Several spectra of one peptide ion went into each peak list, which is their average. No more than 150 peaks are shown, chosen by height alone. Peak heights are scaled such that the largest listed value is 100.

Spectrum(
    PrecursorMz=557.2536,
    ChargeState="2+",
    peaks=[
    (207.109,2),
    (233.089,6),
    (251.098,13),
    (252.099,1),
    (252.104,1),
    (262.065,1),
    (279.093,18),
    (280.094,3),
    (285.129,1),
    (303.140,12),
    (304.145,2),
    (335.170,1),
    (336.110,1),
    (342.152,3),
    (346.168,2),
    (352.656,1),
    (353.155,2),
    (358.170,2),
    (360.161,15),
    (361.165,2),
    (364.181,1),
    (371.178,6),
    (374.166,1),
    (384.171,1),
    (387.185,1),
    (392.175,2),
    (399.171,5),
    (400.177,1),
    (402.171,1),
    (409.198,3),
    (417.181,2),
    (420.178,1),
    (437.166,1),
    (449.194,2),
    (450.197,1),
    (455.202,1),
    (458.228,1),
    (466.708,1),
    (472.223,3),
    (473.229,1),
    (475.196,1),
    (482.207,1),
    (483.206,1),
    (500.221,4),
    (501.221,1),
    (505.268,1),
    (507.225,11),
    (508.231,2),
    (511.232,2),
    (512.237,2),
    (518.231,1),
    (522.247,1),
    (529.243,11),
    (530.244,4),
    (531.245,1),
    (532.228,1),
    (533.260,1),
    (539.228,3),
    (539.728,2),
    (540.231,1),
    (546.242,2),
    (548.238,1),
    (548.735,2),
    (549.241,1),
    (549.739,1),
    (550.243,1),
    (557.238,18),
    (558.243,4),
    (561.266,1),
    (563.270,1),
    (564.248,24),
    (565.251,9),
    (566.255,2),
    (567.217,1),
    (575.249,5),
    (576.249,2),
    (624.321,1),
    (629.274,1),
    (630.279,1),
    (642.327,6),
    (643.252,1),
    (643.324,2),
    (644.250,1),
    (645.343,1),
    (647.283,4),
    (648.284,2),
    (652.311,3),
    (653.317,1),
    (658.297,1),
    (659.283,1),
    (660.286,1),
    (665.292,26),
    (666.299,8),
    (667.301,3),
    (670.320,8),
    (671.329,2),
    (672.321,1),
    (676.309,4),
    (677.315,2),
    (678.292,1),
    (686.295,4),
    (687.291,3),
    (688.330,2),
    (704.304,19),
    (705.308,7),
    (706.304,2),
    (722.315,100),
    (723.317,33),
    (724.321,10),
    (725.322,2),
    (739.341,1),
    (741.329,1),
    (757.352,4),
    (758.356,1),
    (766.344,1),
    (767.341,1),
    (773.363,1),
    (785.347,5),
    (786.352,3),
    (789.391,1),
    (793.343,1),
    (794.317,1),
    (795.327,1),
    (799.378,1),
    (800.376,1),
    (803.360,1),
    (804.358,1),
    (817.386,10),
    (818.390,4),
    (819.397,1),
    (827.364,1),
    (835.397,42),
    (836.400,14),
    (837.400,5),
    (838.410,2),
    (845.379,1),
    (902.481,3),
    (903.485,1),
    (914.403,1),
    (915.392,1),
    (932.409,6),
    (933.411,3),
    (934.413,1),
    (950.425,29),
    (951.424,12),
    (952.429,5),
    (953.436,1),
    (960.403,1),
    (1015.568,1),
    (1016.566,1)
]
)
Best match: YDIGTGFGHF, probability 0.99
Molecular formula: C53H68N12O15; Explained intensity: 76%; Order taken from the database: H9-F10
Identified fragments:
- y2, 303.140
- y3, 360.161
- y4, 507.225
- y5, 564.248
- y6, 665.292
- y7, 722.315
- y8, 835.397
- y9, 950.425
- b2, 279.093
- b3, 392.175
- b4, 449.194
- b5, 550.243
- y2-H2O, 285.129
- y3-H2O, 342.152
- y6-H2O, 647.283
- y7-H2O, 704.304
- y7-H2O++, 352.656
- y8-H2O, 817.386
- y8-H2O++, 409.198
- y9-H2O, 932.409
- y9-H2O++, 466.708
- b3-H2O, 374.166
- b5-H2O, 532.228
- b8-H2O, 793.343
- a2, 251.098
- a3, 364.181
- a5, 522.247
- precursor-H2O++, 548.238
- precursor-NH3++, 548.735
- precursor++, 557.238
- internal DIGT, 387.185
- internal GFGH, 399.171
- a2 13C, 252.099
- a2 13C, 252.104
- b2 13C, 280.094
- y2 13C, 304.145
- y3 13C, 361.165
- internal GFGH 13C, 400.177
- b4 13C, 450.197
- y4 13C, 508.231
- precursor-NH3++ 13C, 549.241
- precursor-NH3++ 13C2, 549.739
- y5 13C, 565.251
- y5 13C2, 566.255
- y6-H2O 13C, 648.284
- y6 13C, 666.299
- y6 13C2, 667.301
- y7-H2O 13C, 705.308
- y7-H2O 13C2, 706.304
- y7 13C, 723.317
- y7 13C2, 724.321
- y7 13C3, 725.322
- y8-H2O 13C, 818.390
- y8-H2O 13C2, 819.397
- y8 13C, 836.400
- y8 13C2, 837.400
- y8 13C3, 838.410
- y9-H2O 13C, 933.411
- y9-H2O 13C2, 934.413
- y9 13C, 951.424
- y9 13C2, 952.429
- y9 13C3, 953.436

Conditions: Biological source: Zea mays. Peptides were fragmented with CID.